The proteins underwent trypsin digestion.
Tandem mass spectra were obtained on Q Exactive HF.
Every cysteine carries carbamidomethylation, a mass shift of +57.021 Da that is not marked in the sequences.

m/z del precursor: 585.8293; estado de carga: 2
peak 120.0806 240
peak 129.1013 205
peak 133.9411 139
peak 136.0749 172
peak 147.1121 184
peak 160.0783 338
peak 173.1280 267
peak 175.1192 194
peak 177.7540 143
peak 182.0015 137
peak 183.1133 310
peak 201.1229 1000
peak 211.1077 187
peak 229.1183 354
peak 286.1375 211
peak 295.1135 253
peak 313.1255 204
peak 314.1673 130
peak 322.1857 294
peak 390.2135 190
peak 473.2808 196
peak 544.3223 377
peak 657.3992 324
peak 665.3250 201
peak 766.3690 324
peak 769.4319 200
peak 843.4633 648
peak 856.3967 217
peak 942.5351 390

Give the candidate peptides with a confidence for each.
* EVVGELAANIR, confident

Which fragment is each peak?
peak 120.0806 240 [?]
peak 129.1013 205 [?]
peak 133.9411 139 [?]
peak 136.0749 172 [?]
peak 147.1121 184 [?]
peak 160.0783 338 [?]
peak 173.1280 267 [?]
peak 175.1192 194 [y1]
peak 177.7540 143 [?]
peak 182.0015 137 [?]
peak 183.1133 310 [?]
peak 201.1229 1000 [a2]
peak 211.1077 187 [b2-H2O]
peak 229.1183 354 [b2]
peak 286.1375 211 [internal VGE]
peak 295.1135 253 [?]
peak 313.1255 204 [?]
peak 314.1673 130 [?]
peak 322.1857 294 [?]
peak 390.2135 190 [?]
peak 473.2808 196 [y4]
peak 544.3223 377 [y5]
peak 657.3992 324 [y6]
peak 665.3250 201 [?]
peak 766.3690 324 [?]
peak 769.4319 200 [y7-NH3]
peak 843.4633 648 [y8]
peak 856.3967 217 [?]
peak 942.5351 390 [y9]

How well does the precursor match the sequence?
We calculate m/z 585.8275, so the error is +3.1 ppm.